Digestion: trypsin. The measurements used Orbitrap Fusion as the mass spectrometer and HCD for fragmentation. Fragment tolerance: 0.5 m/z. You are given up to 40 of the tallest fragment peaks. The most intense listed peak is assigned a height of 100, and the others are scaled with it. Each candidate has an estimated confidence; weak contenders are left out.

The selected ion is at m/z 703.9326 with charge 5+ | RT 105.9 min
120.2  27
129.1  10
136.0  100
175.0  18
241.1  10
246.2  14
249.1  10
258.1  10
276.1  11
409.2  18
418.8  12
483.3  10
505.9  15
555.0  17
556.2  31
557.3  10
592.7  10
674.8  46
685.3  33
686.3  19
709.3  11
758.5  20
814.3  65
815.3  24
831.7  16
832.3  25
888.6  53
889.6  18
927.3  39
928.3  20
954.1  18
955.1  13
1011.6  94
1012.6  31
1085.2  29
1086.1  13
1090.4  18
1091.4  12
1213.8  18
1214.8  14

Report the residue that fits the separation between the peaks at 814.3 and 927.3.
A gap of 113.0 fits leucine or isoleucine (L/I), residue mass 113.1.

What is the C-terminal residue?
The residue is arginine (R).

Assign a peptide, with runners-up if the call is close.
SGRHIGLDELDNHAFLMDFQEYLEEFYAR
P(correct): 99%
Not ruled out: nothing close

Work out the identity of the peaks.
136.0 -> immonium Y | 175.0 -> y1 | 246.2 -> y2 | 276.1 -> b5^2 | 409.2 -> y3 | 418.8 -> b8^2 | 483.3 -> b9^2 | 505.9 -> b14^3 | 555.0 -> b15^3 | 556.2 -> y4 | 557.3 -> y4 iso1 | 592.7 -> b16^3 | 685.3 -> y5 | 686.3 -> y5 iso1 | 758.5 -> b14^2 | 814.3 -> y6 | 815.3 -> y6 iso1 | 832.3 -> b15^2 | 888.6 -> b16^2 | 927.3 -> y7 | 928.3 -> y7 iso1 | 954.1 -> b17^2 | 1011.6 -> b18^2 | 1085.2 -> b19^2 | 1090.4 -> y8 | 1091.4 -> y8 iso1 | 1213.8 -> b21^2

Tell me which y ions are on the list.
y1, y2, y3, y4, y5, y6, y7 and y8.

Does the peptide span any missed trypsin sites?
Uncut after R3; total 1.